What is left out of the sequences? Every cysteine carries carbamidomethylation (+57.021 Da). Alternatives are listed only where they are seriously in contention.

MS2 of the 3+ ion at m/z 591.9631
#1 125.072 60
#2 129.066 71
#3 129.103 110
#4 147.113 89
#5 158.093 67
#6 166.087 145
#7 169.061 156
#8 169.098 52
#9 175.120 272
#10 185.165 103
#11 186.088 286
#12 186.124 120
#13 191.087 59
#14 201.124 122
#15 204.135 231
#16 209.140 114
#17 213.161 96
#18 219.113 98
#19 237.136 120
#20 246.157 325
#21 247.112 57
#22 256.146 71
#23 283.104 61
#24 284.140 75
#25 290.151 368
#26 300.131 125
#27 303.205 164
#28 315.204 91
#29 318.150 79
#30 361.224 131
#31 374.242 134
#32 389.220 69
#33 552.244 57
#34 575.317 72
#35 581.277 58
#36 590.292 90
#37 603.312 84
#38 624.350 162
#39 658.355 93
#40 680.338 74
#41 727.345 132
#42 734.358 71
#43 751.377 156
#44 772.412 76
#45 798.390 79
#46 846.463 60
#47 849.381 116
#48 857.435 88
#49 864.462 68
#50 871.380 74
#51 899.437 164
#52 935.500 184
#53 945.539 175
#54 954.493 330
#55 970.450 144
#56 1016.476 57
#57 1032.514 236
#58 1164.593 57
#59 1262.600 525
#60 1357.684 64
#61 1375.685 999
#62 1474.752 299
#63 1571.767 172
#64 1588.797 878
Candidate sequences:
#1 GQNVLTEGRDEEALSR (0.99)
Modified residues: none; Formula: C71H120N24O29; Mass error: +1.2 ppm; Bond coverage: 8 of 15; Protein's organism: Streptomyces rimosus; Order not shown by the fragments: G1-Q2, G8-E11, E12-S15
Fragment ions:
* 175.120 = y1
* 575.317 = y5
* 1032.514 = y9
* 581.277 = y10++
* 1262.600 = y11
* 1375.685 = y12
* 1474.752 = y13
* 1588.797 = y14
* 186.088 = b2
* 300.131 = b3
* 1357.684 = y12-H2O
* 1571.767 = y14-NH3
* 169.061 = b2-NH3
* 283.104 = b3-NH3
* 158.093 = a2
* 185.165 = internal-VL-CO
* 201.124 = internal-LS
* 213.161 = internal-VL

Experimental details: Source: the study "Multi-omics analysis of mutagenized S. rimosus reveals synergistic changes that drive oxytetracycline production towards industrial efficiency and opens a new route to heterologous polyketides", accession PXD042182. The sample derives from Streptomyces rimosus subsp. rimosus. Recorded for this sample: material: cells. Proteins were digested with trypsin. Instrument used: Q Exactive HF. The peak lists were processed by MaxQuant, which moves fragments of known charge to their 1+ m/z.